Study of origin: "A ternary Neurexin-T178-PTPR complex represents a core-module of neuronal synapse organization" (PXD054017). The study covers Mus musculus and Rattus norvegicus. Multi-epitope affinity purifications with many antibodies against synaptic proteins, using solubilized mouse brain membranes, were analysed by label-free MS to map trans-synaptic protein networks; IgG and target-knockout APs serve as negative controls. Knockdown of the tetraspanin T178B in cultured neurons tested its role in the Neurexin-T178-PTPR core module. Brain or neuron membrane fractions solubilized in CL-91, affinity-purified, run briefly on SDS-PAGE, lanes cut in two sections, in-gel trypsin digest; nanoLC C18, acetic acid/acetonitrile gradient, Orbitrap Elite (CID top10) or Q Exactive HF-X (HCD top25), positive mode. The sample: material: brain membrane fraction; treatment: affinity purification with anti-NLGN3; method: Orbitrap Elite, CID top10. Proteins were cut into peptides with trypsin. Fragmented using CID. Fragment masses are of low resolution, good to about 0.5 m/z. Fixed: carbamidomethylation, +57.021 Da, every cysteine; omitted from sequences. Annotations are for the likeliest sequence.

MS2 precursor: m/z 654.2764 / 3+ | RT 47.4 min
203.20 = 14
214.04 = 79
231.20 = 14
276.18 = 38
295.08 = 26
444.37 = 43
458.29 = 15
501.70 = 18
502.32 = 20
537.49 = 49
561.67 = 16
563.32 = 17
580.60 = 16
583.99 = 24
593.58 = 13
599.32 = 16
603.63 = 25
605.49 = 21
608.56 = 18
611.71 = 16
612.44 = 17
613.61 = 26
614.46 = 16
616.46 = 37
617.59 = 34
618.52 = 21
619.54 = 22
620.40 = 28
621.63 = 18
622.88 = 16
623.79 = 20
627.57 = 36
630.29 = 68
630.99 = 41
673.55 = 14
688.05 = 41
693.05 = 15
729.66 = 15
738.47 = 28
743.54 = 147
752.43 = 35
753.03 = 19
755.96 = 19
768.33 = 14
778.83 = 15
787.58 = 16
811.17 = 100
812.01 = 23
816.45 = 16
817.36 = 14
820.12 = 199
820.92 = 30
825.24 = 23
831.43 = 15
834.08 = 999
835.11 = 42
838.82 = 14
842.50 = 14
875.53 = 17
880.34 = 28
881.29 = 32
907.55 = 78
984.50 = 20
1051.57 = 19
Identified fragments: 276.18 = y2 +TR | 616.46 = y5 +NPE | 444.37 = y7++ +RD | 630.29 = y10++ +WAD | 688.05 = y11++ +D | 752.43 = y12++ +T(+27.99) | 834.08 = y13++ +Y | 907.55 = y14++ +M(+15.99) | 295.08 = b2 +FM(+15.99) | 984.50 = y8-H2O | 743.54 = y12-H2O++
Peptide matches: {"FM(+15.99)YT(+27.99)DWADRDNPETR": "very likely"}
Modified residues: oxidation on M2 and formylation on T4 | Calculated monoisotopic mass: 1959.8057 Da | Intensity explained: 52% | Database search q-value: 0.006 | Neutral mass: 1959.807 Da | Order not fixed by the main ion series: W6-D8, R9-D10, N11-E13, T14-R15